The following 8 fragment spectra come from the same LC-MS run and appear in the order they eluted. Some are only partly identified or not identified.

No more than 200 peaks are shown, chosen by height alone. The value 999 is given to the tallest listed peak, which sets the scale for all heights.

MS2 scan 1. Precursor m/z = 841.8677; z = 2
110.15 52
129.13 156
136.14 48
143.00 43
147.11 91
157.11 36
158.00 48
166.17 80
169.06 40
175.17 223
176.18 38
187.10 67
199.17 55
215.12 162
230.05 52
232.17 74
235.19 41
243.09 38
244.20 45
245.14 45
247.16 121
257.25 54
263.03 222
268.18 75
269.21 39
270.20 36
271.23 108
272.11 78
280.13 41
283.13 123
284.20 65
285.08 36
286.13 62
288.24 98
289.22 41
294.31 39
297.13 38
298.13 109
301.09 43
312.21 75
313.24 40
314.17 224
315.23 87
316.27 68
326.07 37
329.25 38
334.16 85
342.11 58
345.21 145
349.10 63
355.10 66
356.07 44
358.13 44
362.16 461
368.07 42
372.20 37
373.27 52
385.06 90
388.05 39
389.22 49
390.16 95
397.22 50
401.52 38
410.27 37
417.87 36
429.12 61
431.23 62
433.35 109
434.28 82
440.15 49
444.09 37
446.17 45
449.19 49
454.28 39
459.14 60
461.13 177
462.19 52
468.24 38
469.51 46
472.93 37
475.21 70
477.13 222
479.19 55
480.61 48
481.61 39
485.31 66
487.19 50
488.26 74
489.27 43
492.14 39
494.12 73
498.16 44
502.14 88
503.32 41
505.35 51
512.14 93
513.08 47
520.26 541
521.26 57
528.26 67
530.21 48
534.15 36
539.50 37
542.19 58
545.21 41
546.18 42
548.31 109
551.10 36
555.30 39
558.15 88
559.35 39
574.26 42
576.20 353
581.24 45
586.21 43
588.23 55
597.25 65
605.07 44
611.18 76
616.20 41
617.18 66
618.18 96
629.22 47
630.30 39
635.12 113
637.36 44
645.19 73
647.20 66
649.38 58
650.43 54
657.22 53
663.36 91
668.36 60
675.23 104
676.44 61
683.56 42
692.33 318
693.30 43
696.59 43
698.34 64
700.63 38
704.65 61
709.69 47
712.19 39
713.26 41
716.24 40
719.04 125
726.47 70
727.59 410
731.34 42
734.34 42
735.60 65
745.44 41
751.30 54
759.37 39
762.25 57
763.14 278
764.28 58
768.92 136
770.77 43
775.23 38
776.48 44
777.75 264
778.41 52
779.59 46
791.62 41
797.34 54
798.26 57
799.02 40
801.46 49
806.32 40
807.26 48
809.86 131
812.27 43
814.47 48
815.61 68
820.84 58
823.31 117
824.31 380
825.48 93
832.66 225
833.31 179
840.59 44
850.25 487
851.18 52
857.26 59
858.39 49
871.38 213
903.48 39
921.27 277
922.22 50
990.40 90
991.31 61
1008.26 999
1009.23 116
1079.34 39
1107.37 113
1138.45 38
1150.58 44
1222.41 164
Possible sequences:
#1 VDVM[Oxidation]DVSASAGN[Deamidated]GNSSR (0.95)
PTMs: oxidation on M4 and deamidation on N12
Precursor error: -0.3 ppm
Explained intensity: 34%
Backbone bonds with an ion: 13 of 16
Peaks accounted for: 1008.26: y11 | 520.26: y5 | 850.25: y9 | 576.20: b5 | 692.33: y7 | 763.14: y8 | 921.27: y10 | 832.66: precursor-H2O++ | 314.17: b3 | 175.17: y1 | 461.13: b4 | 1222.41: y13 | 215.12: b2 | 1009.23: y11 isotope | 1107.37: y12 | 635.12: y6 | 548.31: a5 | 675.23: b6 | 618.18: y6-NH3 | 990.40: y11-H2O | 502.14: y5-H2O | 558.15: b5-H2O | 187.10: a2 | 349.10: y3 | 286.13: a3 | 764.28: y8 isotope | 762.25: b7 | 521.26: y5 isotope | 657.22: b6-H2O | 462.19: b4 isotope | 851.18: y9 isotope | 922.22: y10 isotope | 693.30: y7 isotope

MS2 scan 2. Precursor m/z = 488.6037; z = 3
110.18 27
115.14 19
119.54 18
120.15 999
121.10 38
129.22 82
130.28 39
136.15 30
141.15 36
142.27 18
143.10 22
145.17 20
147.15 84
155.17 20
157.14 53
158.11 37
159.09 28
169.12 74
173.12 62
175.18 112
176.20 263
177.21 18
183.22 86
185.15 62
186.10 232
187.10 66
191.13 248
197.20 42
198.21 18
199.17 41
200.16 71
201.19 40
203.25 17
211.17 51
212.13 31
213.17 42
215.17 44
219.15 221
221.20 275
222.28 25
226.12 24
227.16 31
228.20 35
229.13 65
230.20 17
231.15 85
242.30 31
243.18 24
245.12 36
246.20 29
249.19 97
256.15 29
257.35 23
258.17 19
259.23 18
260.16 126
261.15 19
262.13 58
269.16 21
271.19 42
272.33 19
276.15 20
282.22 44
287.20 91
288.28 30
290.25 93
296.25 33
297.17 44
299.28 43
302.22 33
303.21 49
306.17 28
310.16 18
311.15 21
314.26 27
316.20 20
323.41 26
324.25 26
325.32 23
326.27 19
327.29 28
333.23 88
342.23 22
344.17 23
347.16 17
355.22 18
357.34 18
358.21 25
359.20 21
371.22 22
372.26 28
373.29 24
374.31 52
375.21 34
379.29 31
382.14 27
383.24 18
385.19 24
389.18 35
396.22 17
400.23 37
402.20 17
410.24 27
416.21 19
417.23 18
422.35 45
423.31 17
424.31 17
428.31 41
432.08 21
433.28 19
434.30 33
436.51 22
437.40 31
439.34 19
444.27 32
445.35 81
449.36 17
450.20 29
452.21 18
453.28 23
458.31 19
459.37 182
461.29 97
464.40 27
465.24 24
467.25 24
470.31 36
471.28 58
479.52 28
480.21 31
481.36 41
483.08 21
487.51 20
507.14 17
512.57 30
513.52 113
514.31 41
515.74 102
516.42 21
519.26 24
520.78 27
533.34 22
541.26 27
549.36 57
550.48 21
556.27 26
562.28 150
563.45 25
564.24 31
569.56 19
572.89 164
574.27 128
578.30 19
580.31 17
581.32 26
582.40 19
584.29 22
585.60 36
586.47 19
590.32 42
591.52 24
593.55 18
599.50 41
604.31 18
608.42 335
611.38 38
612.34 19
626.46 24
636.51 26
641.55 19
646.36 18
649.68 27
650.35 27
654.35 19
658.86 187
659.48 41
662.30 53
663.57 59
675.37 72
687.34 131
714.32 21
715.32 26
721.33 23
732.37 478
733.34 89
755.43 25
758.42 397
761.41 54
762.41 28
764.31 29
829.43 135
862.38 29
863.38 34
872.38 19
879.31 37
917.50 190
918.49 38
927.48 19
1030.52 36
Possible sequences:
#1 FTANIK[Carbamidomethyl]GLTQASR (0.75)
#2 other (0.25)
Peaks accounted for: 120.15: Imm-F | 732.37: y7 or b6 | 608.42: y11++ | 221.20: a2 | 917.50: y8 | 658.86: y12++ | 459.37: y8++ | 572.89: y10++ | 562.28: y5 | 175.18: y1 | 515.74: y9++ | 461.29: y4 | 249.19: b2 | 333.23: y3 | 231.15: y4++ or b2-H2O | 675.37: y6 | 262.13: y2 | 918.49: y8 isotope | 563.45: y5 isotope

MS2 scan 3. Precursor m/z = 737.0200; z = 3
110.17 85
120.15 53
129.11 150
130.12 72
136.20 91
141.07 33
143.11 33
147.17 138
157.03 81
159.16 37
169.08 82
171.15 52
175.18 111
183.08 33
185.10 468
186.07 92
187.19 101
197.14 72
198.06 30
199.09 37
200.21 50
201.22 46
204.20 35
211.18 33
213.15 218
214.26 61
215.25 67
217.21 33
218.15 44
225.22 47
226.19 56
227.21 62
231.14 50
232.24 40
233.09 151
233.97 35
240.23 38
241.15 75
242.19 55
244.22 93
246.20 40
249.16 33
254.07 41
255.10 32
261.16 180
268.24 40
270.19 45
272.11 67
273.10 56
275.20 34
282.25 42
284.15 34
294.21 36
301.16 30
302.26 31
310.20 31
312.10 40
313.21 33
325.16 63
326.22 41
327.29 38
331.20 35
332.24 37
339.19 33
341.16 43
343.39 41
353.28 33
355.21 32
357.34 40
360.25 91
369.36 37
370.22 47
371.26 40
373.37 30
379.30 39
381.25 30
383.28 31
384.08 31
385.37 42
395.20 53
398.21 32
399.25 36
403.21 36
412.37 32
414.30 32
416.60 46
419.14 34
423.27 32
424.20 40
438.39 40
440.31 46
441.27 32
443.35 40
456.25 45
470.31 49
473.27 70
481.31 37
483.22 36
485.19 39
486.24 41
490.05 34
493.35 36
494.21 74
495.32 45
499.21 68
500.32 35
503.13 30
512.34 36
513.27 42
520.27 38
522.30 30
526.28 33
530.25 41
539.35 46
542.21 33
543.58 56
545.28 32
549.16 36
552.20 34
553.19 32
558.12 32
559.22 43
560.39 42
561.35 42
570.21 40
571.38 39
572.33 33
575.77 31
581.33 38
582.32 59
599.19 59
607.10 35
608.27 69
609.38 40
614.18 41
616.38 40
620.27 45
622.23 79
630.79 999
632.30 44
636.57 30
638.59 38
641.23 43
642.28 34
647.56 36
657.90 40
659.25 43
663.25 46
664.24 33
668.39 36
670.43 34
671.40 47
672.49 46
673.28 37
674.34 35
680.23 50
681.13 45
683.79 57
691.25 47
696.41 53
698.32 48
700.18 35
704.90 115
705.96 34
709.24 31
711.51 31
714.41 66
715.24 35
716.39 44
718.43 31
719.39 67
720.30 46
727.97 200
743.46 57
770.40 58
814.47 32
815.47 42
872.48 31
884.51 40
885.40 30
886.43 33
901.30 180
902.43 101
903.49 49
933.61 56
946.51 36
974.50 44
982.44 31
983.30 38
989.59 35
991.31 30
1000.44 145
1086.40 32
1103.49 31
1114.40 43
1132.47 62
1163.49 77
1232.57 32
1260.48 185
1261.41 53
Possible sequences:
#1 VSGVLSGGIYAGQ[Deamidated]DSHFYGHR at M+1 (0.65)
#2 VSGVLSGGIYAGQDSHFYGHR at M+2 (0.10)
#3 other (0.25)
Either deamidation, or the instrument picked a heavier isotope.
Peaks accounted for under the best match: 185.10: y3++ | 1000.44: y8-H2O | 175.18: y1 | 187.19: b2 | 244.22: b3 | 136.20: Imm-Y | 110.17: Imm-H | 169.08: b2-H2O | 157.03: y1-H2O or y2++ | 120.15: Imm-F

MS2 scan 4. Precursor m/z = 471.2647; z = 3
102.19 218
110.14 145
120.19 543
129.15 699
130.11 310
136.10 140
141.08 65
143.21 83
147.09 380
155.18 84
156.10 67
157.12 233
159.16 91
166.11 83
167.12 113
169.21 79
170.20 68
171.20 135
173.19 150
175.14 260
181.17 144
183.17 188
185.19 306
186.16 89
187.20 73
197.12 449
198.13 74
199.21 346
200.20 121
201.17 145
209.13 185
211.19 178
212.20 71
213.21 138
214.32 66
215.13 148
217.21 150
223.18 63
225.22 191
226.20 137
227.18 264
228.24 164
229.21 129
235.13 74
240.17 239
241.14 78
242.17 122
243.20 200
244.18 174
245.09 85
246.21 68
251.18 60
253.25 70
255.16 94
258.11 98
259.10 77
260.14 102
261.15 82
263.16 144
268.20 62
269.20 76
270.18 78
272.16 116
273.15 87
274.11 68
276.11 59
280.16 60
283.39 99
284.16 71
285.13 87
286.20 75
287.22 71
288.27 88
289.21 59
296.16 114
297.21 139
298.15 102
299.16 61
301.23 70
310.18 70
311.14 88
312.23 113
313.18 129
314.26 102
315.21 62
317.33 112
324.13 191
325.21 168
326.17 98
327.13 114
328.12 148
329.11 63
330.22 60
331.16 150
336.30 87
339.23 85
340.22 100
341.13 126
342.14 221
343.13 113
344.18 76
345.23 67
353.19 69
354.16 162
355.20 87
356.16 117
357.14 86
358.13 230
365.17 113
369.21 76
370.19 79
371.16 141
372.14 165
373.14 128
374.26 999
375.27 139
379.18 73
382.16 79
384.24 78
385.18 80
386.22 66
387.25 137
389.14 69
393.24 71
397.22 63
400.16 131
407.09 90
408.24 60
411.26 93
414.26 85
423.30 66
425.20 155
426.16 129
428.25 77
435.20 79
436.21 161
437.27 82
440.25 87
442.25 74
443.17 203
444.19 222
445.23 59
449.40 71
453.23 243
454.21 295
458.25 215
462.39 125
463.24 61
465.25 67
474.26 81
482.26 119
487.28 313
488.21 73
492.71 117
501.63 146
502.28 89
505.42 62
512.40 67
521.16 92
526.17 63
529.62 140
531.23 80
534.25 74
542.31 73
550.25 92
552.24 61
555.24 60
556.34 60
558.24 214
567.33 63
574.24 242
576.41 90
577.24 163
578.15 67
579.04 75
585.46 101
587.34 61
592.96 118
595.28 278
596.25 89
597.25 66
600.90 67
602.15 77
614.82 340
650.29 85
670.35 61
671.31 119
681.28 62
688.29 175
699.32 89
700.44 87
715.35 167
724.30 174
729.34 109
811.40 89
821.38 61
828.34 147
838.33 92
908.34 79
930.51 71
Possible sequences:
#1 ELEKLE[Dehydrated]NSLGGIK (0.60)
#2 ELE[Dehydrated]KLENSLGGIK (0.25)
#3 other (0.15)
The doubt is over which residue is modified.
Peaks accounted for under the best match: 374.26: y4 | 129.15: y1-H2O | 147.09: y1 | 487.28: y5 | 574.24: y6 | 688.29: y7 | 724.30: b6 | 372.14: b3 | 215.13: a2 | 375.27: y4 isotope | 400.16: y8++ | 317.33: y3 | 260.14: y2 | 838.33: b7 | 488.21: y5 isotope

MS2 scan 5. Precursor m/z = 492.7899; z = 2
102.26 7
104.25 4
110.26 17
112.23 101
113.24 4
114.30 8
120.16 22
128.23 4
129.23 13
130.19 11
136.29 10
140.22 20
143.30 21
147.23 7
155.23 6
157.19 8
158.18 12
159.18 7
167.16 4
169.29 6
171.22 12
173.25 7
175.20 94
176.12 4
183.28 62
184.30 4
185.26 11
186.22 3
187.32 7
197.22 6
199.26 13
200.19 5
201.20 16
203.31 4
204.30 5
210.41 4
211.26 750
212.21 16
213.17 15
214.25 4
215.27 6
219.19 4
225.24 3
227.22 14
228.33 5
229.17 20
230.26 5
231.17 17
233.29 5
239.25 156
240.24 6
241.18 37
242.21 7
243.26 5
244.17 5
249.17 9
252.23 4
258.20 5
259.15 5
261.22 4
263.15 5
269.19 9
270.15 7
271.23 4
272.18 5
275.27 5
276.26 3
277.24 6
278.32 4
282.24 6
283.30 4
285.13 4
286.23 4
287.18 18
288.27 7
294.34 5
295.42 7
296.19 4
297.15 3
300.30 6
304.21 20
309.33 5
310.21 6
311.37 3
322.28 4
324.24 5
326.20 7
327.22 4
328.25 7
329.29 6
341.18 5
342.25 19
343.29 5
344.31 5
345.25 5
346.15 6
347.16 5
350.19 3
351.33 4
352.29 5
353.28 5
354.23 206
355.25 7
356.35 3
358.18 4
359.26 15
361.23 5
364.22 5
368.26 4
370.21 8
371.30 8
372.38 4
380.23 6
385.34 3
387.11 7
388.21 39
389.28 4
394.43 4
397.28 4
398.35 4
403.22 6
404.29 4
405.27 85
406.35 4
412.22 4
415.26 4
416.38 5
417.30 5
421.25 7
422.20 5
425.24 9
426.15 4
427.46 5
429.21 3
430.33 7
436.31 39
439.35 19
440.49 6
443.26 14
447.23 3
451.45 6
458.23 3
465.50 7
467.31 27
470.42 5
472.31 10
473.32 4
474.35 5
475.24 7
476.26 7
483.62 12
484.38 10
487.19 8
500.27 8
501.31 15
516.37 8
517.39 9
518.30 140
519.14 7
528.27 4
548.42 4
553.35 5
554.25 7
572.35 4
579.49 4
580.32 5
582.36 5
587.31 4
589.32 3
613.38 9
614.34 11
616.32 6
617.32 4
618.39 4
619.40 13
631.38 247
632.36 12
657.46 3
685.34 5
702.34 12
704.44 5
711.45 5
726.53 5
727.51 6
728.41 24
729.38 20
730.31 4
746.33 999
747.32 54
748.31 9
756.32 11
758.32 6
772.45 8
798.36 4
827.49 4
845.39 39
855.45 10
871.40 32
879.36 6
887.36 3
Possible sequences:
#1 [Delta:H(2)C(2)]-IVDLLTER (0.85)
#2 other (0.15)
PTMs: an acetaldehyde adduct on the N-terminus
Precursor error: +0.1 ppm
Explained intensity: 68%
Backbone bonds with an ion: 6 of 7
Peaks accounted for: 746.33: y6 | 211.26: a2 | 631.38: y5 | 354.23: b3 | 239.25: b2 | 518.30: y4 | 112.23: a1 | 175.20: y1 | 405.27: y3 | 747.32: y6 isotope | 388.21: y3-NH3 | 845.39: y7 | 467.31: b4 | 728.41: y6-H2O | 140.22: b1 | 632.36: y5 isotope | 355.25: b3 isotope | 519.14: y4 isotope | 389.28: y3-NH3 isotope | 406.35: y3 isotope

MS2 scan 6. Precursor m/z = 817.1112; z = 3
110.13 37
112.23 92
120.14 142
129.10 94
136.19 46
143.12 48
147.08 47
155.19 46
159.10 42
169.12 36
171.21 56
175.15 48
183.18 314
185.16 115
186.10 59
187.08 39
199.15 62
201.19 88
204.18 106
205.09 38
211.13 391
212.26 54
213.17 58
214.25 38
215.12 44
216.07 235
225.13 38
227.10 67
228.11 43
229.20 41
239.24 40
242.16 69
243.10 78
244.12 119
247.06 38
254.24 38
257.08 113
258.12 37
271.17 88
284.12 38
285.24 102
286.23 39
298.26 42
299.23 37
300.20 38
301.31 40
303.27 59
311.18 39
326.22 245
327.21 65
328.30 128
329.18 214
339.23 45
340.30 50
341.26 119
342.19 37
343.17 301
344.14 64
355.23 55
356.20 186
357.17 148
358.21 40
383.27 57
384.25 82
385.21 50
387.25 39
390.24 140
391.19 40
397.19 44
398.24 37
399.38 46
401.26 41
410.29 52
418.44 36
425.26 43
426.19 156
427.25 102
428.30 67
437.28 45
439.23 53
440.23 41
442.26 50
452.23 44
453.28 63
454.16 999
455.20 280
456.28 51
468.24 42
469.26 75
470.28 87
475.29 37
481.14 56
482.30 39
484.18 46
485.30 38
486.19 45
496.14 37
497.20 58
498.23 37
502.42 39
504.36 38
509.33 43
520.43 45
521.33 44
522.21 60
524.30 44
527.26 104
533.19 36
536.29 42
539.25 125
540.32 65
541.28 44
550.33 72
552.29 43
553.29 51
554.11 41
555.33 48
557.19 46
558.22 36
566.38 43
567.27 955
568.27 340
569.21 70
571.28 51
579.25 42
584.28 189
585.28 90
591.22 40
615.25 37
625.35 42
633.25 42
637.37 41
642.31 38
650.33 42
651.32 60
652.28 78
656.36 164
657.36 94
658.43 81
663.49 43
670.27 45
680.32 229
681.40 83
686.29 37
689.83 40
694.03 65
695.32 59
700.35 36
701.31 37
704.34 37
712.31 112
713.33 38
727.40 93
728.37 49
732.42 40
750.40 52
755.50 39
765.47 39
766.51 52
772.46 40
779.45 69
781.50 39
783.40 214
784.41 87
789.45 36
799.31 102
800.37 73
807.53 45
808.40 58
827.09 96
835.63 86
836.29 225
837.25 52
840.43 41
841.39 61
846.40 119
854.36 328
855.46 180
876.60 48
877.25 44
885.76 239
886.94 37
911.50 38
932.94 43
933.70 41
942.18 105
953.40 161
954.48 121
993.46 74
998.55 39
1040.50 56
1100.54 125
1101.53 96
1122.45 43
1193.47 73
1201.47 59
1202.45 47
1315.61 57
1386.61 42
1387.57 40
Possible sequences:
#1 [Delta:H(2)C(2)]-IADQLIVGGGIANTFVAAQGHSVGK (0.90)
PTMs: an acetaldehyde adduct on the N-terminus
Precursor error: -0.3 ppm
Explained intensity: 42%
Backbone bonds with an ion: 18 of 24
Peaks accounted for: 454.16: b4 | 567.27: b5 | 211.13: b2 | 568.27: b5 isotope | 854.36: y9 | 183.18: a2 | 455.20: b4 isotope | 326.22: b3 | 885.76: y19++ | 680.32: b6 | 783.40: y8 | 584.28: y6 | 855.46: y9 isotope | 953.40: y10 | 426.19: a4 | 120.14: Imm-F | 390.24: y4 | 1100.54: y11 | 954.48: y10 isotope | 712.31: y7 | 204.18: y2 | 942.18: y20++ | 527.26: y5 | 285.24: y3-H2O | 1101.53: y11 isotope | 827.09: y18-H2O++ | 129.10: y1-H2O | 585.28: y6 isotope | 784.41: y8 isotope | 681.40: b6 isotope | 779.45: b7 | 1315.61: y13 | 147.08: y1 | 1386.61: y14 | 1387.57: y14 isotope | 391.19: y4 isotope | 713.33: y7 isotope | 110.13: Imm-H

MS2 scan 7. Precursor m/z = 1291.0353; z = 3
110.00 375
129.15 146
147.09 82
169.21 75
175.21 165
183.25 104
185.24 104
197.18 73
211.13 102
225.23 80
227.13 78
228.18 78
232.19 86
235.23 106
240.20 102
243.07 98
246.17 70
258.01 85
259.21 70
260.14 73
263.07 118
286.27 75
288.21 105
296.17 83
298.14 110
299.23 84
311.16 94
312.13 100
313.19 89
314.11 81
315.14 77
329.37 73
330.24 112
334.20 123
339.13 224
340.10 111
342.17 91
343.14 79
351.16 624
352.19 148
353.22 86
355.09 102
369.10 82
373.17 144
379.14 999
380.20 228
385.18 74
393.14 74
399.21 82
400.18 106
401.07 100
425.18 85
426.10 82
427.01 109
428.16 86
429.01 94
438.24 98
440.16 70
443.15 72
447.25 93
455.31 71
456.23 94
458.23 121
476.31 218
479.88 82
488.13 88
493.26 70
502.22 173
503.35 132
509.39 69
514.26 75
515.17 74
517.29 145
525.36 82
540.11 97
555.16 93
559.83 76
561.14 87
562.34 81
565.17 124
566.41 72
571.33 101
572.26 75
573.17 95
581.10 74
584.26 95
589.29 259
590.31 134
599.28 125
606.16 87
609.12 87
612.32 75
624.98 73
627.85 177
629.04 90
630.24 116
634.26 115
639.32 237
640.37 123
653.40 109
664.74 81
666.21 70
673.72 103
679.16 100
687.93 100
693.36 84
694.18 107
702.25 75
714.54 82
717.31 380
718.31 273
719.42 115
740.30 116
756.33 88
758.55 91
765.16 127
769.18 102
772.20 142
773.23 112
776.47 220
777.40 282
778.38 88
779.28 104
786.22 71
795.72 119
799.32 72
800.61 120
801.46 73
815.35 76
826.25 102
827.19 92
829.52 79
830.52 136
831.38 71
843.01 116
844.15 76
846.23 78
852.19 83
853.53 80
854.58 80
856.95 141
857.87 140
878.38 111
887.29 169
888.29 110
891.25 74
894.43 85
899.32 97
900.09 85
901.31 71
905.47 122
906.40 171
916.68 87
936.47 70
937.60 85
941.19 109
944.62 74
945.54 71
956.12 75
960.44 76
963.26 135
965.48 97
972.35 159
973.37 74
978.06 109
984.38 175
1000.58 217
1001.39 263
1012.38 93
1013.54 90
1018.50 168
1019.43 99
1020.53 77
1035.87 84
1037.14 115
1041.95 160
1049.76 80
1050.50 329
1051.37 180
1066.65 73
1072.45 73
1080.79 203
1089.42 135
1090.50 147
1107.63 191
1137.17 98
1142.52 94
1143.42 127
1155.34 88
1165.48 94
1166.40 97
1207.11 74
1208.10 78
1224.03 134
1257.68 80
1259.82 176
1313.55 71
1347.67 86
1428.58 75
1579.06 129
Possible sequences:
#1 GLAHPLKPVVMLGNN[Deamidated]GLTEGVLAEIEQALEHHELIK (0.80)
#2 GLAHPLKPVVMLGN[Deamidated]NGLTEGVLAEIEQALEHHELIK (0.10)
The doubt is over which residue is modified.
Peaks accounted for under the best match: 379.14: b4 | 351.16: a4 | 717.31: b7 | 110.00: Imm-H | 1050.50: b21++ | 589.29: b6 | 639.32: y5 | 380.20: b4 isotope | 776.47: y6 | 1000.58: b20++ or y8-H2O | 502.22: y4 | 1018.50: y8 | 373.17: y3 | 856.95: b17++ | 590.31: b6 isotope | 640.37: y5 isotope | 905.47: y7 | 458.23: b5-H2O | 800.61: b16++ | 1019.43: y8 isotope | 243.07: y2-NH3 | 147.09: y1 | 260.14: y2 | 936.47: y16++

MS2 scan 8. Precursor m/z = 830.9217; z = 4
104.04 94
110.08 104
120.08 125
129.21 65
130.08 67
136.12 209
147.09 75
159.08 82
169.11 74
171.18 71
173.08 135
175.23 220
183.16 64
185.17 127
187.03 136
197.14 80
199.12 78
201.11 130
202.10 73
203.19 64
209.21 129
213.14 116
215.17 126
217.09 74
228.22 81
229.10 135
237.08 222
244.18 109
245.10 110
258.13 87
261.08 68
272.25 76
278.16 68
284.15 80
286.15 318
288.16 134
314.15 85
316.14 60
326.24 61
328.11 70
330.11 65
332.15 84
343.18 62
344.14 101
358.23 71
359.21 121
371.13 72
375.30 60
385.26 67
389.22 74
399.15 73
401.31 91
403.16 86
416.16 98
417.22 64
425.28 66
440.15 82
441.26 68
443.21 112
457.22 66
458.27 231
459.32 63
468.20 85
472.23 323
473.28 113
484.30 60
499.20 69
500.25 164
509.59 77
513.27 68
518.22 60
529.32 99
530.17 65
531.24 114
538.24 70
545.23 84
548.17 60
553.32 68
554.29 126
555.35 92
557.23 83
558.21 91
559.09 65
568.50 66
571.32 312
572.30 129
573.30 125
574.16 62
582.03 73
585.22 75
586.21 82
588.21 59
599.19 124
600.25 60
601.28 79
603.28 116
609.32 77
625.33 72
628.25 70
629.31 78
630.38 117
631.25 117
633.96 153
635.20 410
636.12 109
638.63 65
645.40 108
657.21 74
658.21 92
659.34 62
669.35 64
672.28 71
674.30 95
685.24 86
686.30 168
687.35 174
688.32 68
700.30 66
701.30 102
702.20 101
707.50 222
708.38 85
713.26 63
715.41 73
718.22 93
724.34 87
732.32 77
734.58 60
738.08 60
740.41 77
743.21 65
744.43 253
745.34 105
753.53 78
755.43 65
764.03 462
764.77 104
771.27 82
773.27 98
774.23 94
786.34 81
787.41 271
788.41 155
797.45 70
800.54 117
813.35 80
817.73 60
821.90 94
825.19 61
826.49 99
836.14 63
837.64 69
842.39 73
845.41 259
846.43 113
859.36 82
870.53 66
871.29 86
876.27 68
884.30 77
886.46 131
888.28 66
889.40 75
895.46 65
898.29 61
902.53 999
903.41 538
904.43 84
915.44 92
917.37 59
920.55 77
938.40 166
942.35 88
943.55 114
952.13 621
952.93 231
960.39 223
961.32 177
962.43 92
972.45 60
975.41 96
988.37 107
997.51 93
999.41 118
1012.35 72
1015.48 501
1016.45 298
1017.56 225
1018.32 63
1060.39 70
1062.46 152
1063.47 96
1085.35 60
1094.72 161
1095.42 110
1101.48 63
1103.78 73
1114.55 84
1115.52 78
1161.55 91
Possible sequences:
#1 HVTTDNDDRLVM[Oxidation]LYNVMATVLDTDIGLLR at M+1 (0.98)
PTMs: oxidation on M12
Explained intensity: 28%
Backbone bonds with an ion: 14 of 28
Protein match: Uncharacterized protein (SPN3US_0176, G5DER9)
Position in protein: 55-83
Peaks accounted for: 902.53: y8 or b15++ | 952.13: b16++ | 1015.48: y9 | 764.03: b13++ | 635.20: b16+++ | 286.15: y5++ | 571.32: y5 | 1016.45: y9 isotope | 787.41: y7 | 458.27: y4 | 707.50: b12++ | 237.08: b2 | 136.12: Imm-Y | 686.30: y6 | 788.41: y7 isotope | 633.96: b11++ | 288.16: y2 | 572.30: y5 isotope | 554.29: b5 or y5-NH3 | 104.04: Imm-M | 997.51: y9-H2O | 401.31: y3 | 1114.55: y10 | 669.35: y6-NH3 | 459.32: y4 isotope | 898.29: b8

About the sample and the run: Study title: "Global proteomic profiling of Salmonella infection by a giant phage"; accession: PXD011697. Taxonomy: Salmonella phage SPN3US. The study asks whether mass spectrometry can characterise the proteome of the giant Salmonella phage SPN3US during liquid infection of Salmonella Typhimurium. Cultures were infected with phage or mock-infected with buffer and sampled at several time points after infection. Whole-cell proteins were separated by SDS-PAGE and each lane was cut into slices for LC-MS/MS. Conditions of this sample: material: cells; medium: M9CA medium with glucose. The proteins had been digested by trypsin. The instrument was Orbitrap Fusion Lumos. Low-resolution MS/MS; allow 0.5 m/z on fragment masses.